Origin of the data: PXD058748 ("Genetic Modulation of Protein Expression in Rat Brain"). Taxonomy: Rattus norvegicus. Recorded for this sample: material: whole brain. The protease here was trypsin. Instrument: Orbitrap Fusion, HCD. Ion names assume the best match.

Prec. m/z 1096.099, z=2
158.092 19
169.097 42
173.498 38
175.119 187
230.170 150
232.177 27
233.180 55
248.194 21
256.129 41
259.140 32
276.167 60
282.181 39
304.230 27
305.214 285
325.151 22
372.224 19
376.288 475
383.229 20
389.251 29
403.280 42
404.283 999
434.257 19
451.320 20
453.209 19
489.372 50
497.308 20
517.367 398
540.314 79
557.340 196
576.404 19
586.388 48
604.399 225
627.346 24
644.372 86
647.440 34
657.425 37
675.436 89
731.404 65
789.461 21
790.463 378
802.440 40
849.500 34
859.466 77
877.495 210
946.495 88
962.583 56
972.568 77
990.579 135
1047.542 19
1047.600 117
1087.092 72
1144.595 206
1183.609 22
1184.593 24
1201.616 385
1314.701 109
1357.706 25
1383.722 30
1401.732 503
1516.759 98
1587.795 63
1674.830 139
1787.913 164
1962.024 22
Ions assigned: 175.12 [y(1)], 276.17 [y(2)], 389.25 [y(3)], 557.34 [y(5)], 644.37 [y(6)], 731.40 [y(7)], 802.44 [y(8)], 859.47 [y(9)], 946.50 [y(10)], 1047.54 [y(11)], 1144.60 [y(12)], 1201.62 [y(13)], 1314.70 [y(14)], 1401.73 [y(15)], 1516.76 [y(16)], 1587.80 [y(17)], 1674.83 [y(18)], 1787.91 [y(19)], 404.28 [b(1)], 517.37 [b(2)], 604.40 [b(3)], 675.44 [b(4)], 790.46 [b(5)], 877.50 [b(6)], 990.58 [b(7)], 1047.60 [b(8)], 158.09 [y(1)-NH3], 259.14 [y(2)-NH3], 372.22 [y(3)-NH3], 540.31 [y(5)-NH3], 627.35 [y(6)-NH3], 1183.61 [y(13)-H2O], 1184.59 [y(13)-NH3], 1383.72 [y(15)-H2O], 586.39 [b(3)-H2O], 657.43 [b(4)-H2O], 972.57 [b(7)-H2O], 376.29 [a(1)], 489.37 [a(2)], 576.40 [a(3)], 647.44 [a(4)], 849.50 [a(6)], 962.58 [a(7)], 1087.09 [precursor-H2O++], 169.10 [internal-PA], 256.13 [internal-GPT], 282.18 [internal-PAI], 383.23 [internal-PAIT], 305.21 [intact tag]
Assignment: [TMTpro]-VLSADSLGPTSGASSPAITR
Estimated probability: 99%
Modifications: a TMTpro tag on the N-terminus; Theoretical neutral mass: 2190.1817 Da; Explained intensity: 93%; Backbone bonds with an ion: 18 of 19; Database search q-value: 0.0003; Protein match: Proline rich 36 (Prr36, D3ZUH5); Taxon: Rattus norvegicus; Residues the ladder does not order: P16-A17